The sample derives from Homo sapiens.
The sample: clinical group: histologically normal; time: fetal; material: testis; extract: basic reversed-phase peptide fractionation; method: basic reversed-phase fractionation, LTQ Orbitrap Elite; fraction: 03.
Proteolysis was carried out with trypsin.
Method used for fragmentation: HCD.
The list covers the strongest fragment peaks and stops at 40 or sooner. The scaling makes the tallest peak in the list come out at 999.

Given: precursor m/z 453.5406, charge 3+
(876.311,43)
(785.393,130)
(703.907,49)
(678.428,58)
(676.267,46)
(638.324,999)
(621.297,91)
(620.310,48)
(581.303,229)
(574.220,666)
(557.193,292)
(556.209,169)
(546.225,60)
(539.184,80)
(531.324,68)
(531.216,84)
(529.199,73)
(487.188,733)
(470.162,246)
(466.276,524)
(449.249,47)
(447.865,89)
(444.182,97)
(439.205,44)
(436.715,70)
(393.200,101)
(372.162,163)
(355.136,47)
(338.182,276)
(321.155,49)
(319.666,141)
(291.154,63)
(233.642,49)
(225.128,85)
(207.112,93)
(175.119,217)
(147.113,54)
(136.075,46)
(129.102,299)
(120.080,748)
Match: [+43.0058]-RGDDSFGDKYR (99%)
Elemental formula: C56H83N19O21
Theoretical neutral mass: 1357.6011 Da
Residues the ladder does not order: R1-D3
Ion assignments:
imm(F) 120.080
imm(Y) 136.075
y(1) 175.119
y(3)-NH3^2 225.128
y(3)^2 233.642
y(4)^2 291.154
y(5)^2 319.666
y(2)-NH3 321.155
y(2) 338.182
b(3)-NH3 355.136
b(3) 372.162
y(6)^2 393.200
y(7)^2 436.715
precursor-NH3^3 447.865
y(3)-NH3 449.249
y(3) 466.276
b(4)-NH3 470.162
b(4) 487.188
a(5) 546.225
b(5)-H2O 556.209
b(5)-NH3 557.193
b(5) 574.220
y(4) 581.303
y(5)-H2O 620.310
y(5)-NH3 621.297
y(5) 638.324
y(6) 785.393
b(8)-NH3 876.311